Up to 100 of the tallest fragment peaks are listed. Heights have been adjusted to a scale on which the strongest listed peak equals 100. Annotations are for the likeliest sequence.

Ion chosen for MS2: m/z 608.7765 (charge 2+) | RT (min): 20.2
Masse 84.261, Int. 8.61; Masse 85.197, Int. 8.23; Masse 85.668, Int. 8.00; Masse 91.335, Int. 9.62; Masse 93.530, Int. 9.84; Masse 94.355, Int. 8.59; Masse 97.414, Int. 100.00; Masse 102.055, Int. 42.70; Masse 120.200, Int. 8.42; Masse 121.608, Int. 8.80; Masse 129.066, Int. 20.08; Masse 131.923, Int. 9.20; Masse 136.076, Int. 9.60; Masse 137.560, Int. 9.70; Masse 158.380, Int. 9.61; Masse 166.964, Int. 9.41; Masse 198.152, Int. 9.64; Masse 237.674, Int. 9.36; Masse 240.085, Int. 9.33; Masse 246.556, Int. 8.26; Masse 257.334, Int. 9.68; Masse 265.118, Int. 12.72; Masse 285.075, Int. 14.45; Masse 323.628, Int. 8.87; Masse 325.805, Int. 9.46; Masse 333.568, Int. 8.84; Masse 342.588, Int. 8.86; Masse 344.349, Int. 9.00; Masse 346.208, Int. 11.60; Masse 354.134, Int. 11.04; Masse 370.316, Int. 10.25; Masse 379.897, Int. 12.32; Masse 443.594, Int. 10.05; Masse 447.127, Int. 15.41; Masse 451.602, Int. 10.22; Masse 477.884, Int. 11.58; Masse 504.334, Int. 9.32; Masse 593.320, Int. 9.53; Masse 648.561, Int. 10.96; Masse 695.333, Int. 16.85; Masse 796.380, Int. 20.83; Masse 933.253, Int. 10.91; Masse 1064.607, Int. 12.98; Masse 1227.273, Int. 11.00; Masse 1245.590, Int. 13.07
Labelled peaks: 346.208 y3 +AQK, 695.333 y6 +DYA, 796.380 y7 +T, 129.066 b2 +AG, 102.055 immonium E, 136.076 immonium Y
Sequence: AGEYTDYAAQK
Certainty: 90%
Chemical formula: C53H77N13O20 | Calculated mass: 1215.5408 Da | Precursor mass error: -1.9 ppm | Intensity explained: 20% | Bonds covered: 4 of 10 | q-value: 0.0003 | Order not fixed by the main ion series: A1-G2, E3-Y4, D6-A8, A9-K11

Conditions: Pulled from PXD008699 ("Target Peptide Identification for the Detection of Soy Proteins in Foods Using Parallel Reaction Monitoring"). The specimen is from Glycine max. Sample details: material: seed (soy ingredient); extract: Tris-HCl urea DTT PVPP buffer, tryptic digest. Proteolytic enzyme: trypsin. Acquisition: HCD on Q Exactive.